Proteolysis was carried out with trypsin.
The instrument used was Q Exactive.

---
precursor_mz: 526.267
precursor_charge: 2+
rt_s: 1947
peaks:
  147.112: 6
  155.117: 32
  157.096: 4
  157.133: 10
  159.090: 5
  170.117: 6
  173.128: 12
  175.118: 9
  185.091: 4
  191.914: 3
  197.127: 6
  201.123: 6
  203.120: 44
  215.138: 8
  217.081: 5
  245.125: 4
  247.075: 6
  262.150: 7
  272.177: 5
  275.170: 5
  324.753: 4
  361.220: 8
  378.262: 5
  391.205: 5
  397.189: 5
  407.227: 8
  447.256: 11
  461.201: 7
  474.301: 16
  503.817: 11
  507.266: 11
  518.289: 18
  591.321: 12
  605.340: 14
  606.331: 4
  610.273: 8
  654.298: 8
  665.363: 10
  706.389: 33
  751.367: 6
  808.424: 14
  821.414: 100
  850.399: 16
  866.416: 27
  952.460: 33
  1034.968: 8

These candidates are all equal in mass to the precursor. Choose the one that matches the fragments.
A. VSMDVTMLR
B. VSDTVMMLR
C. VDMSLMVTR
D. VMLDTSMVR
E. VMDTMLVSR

The answer is E. Matched b and y ions: 2 for A, 2 for B, 3 for C, 3 for D and 8 for E.

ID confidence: 99%
Interpreted peaks: 175.118 = y1; 262.150 = y2; 361.220 = y3; 474.301 = y4; 605.340 = y5; 706.389 = y6; 821.414 = y7; 952.460 = y8; 245.125 = y2-NH3; 203.120 = a2; 217.081 = internal DT; 247.075 = internal MD; 461.201 = internal DTML